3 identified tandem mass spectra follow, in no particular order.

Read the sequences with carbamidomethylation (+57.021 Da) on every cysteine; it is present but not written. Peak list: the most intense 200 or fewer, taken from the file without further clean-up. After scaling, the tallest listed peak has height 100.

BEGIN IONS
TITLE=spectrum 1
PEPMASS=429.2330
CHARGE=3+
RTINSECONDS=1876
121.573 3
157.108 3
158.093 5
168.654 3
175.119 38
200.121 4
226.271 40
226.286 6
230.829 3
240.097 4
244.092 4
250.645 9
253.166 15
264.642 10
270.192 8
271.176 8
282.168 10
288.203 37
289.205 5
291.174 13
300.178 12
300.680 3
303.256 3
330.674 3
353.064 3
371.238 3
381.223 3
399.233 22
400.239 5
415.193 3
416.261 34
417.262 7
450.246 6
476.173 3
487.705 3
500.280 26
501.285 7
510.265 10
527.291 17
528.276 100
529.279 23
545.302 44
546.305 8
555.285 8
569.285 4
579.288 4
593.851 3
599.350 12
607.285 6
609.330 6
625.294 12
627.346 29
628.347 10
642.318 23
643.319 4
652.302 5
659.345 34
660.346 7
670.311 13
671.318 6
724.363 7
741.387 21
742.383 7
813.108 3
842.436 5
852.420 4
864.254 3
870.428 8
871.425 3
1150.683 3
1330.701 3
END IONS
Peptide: LREEVNEQIR
P(correct): 99%
Formula: C53H92N18O19
Precursor error: -1.1 ppm
Labelled peaks: 175.119 = y1; 288.203 = y2; 416.261 = y3; 545.302 = y4; 659.345 = y5; 270.192 = b2; 399.233 = b3; 200.121 = b3^2+; 528.276 = b4; 264.642 = b4^2+; 627.346 = b5; 741.387 = b6; 870.428 = b7; 157.108 = y1-H2O; 158.093 = y1-NH3; 271.176 = y2-NH3; 527.291 = y4-H2O; 642.318 = y5-NH3; 253.166 = b2-NH3; 381.223 = b3-H2O; 510.265 = b4-H2O; 609.330 = b5-H2O; 724.363 = b6-NH3; 852.420 = b7-H2O; 371.238 = a3; 500.280 = a4; 599.350 = a5; 842.436 = a7; 244.092 = int NE; 415.193 = int REE; 289.205 = y2 isotope; 400.239 = b3 isotope; 417.262 = y3 isotope; 501.285 = a4 isotope; 529.279 = b4 isotope; 546.305 = y4 isotope; 628.347 = b5 isotope; 643.319 = y5-NH3 isotope; 660.346 = y5 isotope; 871.425 = b7 isotope

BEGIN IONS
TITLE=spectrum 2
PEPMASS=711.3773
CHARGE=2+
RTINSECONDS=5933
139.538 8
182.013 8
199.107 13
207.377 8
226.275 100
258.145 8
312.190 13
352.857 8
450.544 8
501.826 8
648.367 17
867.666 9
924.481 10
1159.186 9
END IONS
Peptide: TPLWFEPYLQK
P(correct): 90%
Formula: C71H100N14O17
Precursor error: +0.7 ppm
Protein match: Mur ligase central domain-containing protein (CHLRE_12g519900v5, A0A2K3D404)
Labelled peaks: 648.367 = y5; 924.481 = y7; 199.107 = b2; 312.190 = b3; 258.145 = y2-NH3

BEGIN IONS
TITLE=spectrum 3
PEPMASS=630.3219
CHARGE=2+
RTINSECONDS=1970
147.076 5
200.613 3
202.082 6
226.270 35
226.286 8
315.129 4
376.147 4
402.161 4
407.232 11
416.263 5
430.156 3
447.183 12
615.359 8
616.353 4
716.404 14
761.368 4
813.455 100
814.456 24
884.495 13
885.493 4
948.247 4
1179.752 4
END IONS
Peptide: SSSNAPTGAAGALR
P(correct): 90%
Formula: C50H86N18O20
Precursor error: +2.1 ppm
Labelled peaks: 416.263 = y4; 615.359 = y7; 716.404 = y8; 813.455 = y9; 407.232 = y9^2+; 884.495 = y10; 376.147 = b4; 447.183 = b5; 430.156 = b5-NH3; 147.076 = a2; 202.082 = int SN; 814.456 = y9 isotope; 885.493 = y10 isotope

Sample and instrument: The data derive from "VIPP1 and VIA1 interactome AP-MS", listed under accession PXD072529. The study covers Synechocystis sp. PCC 6803 and Chlamydomonas reinhardtii. The study identifies interaction partners of the chloroplast protein VIA1 and the thylakoid remodelling factor VIPP1, using FLAG and anti-VIPP1 co-immunoprecipitation with mass spectrometry in Chlamydomonas reinhardtii under standard and high light, in wild type and via1 backgrounds, with bead-only or untagged controls. A FLAG IP of a tagged VIA1 ortholog in Synechocystis sp. PCC 6803 tests conservation. Recorded for this sample: extract: co-immunoprecipitation eluate, in-gel trypsin digest. Cleaved with trypsin. Fragmentation method: HCD.